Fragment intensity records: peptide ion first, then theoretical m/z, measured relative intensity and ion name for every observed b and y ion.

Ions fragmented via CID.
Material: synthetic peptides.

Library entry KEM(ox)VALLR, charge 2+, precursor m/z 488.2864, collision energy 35
{175.12, 151} "y(1)", {252.63, 19} "b(4)²⁺", {258.14, 75} "b(2)"
{288.20, 170} "y(2)", {359.72, 19} "y(6)²⁺", {401.29, 189} "y(3)"
{405.18, 38} "b(3)", {424.24, 38} "y(7)²⁺", {472.32, 434} "y(4)"
{504.25, 75} "b(4)", {571.39, 302} "y(5)", {575.29, 57} "b(5)"
{688.37, 113} "b(6)", {718.43, 471} "y(6)", {801.45, 132} "b(7)"
{847.47, 999} "y(7)"

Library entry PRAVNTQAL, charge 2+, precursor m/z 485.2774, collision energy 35
{203.14, 160} "y(2)", {254.16, 50} "b(2)", {320.18, 20} "b(6)²⁺"
{325.20, 10} "b(3)", {331.20, 30} "y(3)", {384.21, 350} "b(7)²⁺"
{419.73, 999} "b(8)²⁺", {424.27, 100} "b(4)", {432.25, 50} "y(4)"
{436.75, 60} "y(8)²⁺", {538.31, 90} "b(5)", {546.29, 40} "y(5)"
{639.36, 80} "b(6)", {716.39, 20} "y(7)", {767.42, 390} "b(7)"
{838.45, 100} "b(8)"

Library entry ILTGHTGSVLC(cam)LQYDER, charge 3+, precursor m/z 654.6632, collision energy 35
{227.18, 60} "b(2)", {291.63, 10} "y(4)²⁺", {304.16, 190} "y(2)"
{312.18, 10} "b(6)²⁺", {328.22, 10} "b(3)", {355.66, 70} "y(5)²⁺"
{384.21, 10} "b(8)²⁺", {412.20, 150} "y(6)²⁺", {419.19, 340} "y(3)"
{433.74, 140} "b(9)²⁺", {490.28, 180} "b(10)²⁺", {492.22, 400} "y(7)²⁺"
{522.30, 50} "b(5)", {548.76, 240} "y(8)²⁺", {570.30, 689} "b(11)²⁺"
{582.25, 999} "y(4)", {598.29, 70} "y(9)²⁺", {623.35, 70} "b(6)"
{626.84, 679} "b(12)²⁺", {641.81, 30} "y(10)²⁺", {670.32, 20} "y(11)²⁺"
{680.37, 30} "b(7)", {690.87, 669} "b(13)²⁺", {710.31, 879} "y(5)"
{720.84, 40} "y(12)²⁺", {767.40, 60} "b(8)", {772.40, 360} "b(14)²⁺"
{789.37, 40} "y(13)²⁺", {817.88, 20} "y(14)²⁺", {823.39, 579} "y(6)"
{829.91, 220} "b(15)²⁺", {866.47, 390} "b(9)", {868.41, 729} "y(15)²⁺"
{894.44, 120} "b(16)²⁺", {924.95, 30} "y(16)²⁺", {979.56, 290} "b(10)"
{983.43, 410} "y(7)", {1096.51, 50} "y(8)", {1139.59, 160} "b(11)"
{1252.67, 50} "b(12)"

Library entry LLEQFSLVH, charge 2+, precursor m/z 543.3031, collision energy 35
{156.08, 20} "y(1)", {227.18, 290} "b(2)", {228.13, 30} "y(4)²⁺"
{255.15, 80} "y(2)", {301.67, 20} "y(5)²⁺", {356.22, 120} "b(3)"
{365.70, 10} "y(6)²⁺", {368.23, 150} "y(3)", {430.22, 230} "y(7)²⁺"
{455.26, 350} "y(4)", {484.28, 130} "b(4)", {486.76, 120} "y(8)²⁺"
{602.33, 380} "y(5)", {631.34, 140} "b(5)", {718.38, 90} "b(6)"
{730.39, 350} "y(6)", {831.46, 30} "b(7)", {859.43, 999} "y(7)"
{930.53, 70} "b(8)", {972.51, 60} "y(8)"